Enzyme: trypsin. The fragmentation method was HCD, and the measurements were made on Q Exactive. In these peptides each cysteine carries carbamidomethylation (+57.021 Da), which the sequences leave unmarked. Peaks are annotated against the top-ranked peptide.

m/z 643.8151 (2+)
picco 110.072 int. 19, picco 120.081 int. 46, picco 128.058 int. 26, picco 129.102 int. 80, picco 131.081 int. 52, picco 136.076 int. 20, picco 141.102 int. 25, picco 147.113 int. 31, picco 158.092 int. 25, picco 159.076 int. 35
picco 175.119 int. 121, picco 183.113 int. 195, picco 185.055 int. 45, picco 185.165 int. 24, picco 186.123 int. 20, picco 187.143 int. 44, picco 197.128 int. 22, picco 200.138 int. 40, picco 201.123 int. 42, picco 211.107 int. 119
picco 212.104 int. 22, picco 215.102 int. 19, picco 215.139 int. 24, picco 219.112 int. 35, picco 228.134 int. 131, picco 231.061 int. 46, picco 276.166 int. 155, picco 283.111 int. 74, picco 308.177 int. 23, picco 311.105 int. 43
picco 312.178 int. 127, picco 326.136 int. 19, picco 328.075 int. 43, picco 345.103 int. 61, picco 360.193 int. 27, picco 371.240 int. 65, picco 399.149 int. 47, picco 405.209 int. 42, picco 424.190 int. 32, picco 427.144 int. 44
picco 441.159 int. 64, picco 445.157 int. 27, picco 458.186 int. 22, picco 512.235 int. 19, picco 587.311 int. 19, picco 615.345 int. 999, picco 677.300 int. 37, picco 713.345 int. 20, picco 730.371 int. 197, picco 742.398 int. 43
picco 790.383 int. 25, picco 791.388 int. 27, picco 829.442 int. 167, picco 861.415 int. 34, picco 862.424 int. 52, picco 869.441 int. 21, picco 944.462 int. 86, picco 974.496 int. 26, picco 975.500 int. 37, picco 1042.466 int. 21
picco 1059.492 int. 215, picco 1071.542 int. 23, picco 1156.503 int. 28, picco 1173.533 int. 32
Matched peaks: 175.119 y1+; 276.166 y2+; 405.209 y3+; 615.345 y5+; 308.177 y5++; 730.371 y6+; 829.442 y7+; 944.462 y8+; 1059.492 y9+; 1173.533 y10+; 228.134 b2+; 458.186 b4+; 158.092 y1-NH3+; 713.345 y6-NH3+; 1042.466 y9-NH3+; 1156.503 y10-NH3+; 211.107 b2-NH3+; 326.136 b3-NH3+; 441.159 b4-NH3+; 200.138 a2+; 215.102 int. DV; 231.061 int. N(+0.98)D; 345.103 int. NN(+0.98)D; 445.157 int. N(+0.98)DVD
Likeliest peptide: LNN(+0.98)DVDPIETR
Estimated confidence: secure, 99%
Lower-ranked matches: -
Modified residues: deamidation on N3
Monoisotopic mass: 1285.6150 Da
Precursor mass error: +0.5 ppm
Backbone bonds with an ion: 9 of 10
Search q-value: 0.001
Precursor neutral mass: 1285.616 Da
Order taken from the database: P7-I8